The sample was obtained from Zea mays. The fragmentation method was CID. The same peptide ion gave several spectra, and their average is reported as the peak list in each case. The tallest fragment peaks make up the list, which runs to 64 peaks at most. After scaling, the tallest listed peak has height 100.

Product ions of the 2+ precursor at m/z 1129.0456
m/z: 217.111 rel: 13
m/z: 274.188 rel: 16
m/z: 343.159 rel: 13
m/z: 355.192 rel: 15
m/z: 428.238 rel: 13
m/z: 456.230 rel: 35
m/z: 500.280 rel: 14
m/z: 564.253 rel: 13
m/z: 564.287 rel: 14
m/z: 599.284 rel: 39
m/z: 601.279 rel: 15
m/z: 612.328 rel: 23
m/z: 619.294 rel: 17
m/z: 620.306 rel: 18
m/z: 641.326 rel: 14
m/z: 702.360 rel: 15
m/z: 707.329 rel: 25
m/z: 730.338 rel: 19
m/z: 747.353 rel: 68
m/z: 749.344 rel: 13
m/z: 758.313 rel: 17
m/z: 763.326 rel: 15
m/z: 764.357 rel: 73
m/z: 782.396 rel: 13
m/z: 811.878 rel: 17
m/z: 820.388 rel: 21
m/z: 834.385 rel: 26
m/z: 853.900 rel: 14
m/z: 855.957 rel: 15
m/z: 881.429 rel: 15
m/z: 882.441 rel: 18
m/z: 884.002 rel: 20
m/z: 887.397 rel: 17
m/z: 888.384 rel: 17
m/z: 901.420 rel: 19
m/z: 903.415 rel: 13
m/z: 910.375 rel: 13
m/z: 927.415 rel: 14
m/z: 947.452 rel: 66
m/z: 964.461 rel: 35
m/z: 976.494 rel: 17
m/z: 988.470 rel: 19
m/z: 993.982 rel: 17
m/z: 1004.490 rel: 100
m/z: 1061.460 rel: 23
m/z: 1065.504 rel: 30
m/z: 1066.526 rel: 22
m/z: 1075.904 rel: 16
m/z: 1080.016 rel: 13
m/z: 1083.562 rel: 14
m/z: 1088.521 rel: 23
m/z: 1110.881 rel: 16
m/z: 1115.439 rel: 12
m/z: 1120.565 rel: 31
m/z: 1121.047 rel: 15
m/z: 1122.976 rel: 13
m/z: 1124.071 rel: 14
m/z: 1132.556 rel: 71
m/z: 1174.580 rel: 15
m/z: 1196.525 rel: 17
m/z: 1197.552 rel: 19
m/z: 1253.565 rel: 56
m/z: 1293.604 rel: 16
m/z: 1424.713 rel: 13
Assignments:
620.306 y6
707.329 y7 +S
764.357 y8 +G
964.461 y10 +SL
1065.504 y11 +T
1196.525 y12 +M
1253.565 y13 +G
901.420 y18^2
343.159 b3 +LND
456.230 b4 +L
619.294 b5 +Y
747.353 b6 +Q
834.385 b7 +S
1004.490 b9 +AV
1293.604 b12 +GMT
947.452 y10-NH3
1132.556 y12-CH4SO
601.279 b5-H2O
730.338 b6-NH3
887.397 b8-H2O
888.384 b8-NH3
1174.580 b11-H2O
428.238 a4
976.494 a9
1120.565 precursor-NH3^2
Ranking:
- LNDLYQSAVGMTSLGSGM[+15.9949]APTK	99%
Modifications: oxidation on M18 | Calculated mass: 2256.0766 Da | Matched intensity: 56% | Cleavages seen: 12 of 21 | Order taken from the database: L1-D3, A8-V9, S13-L14, G17-K22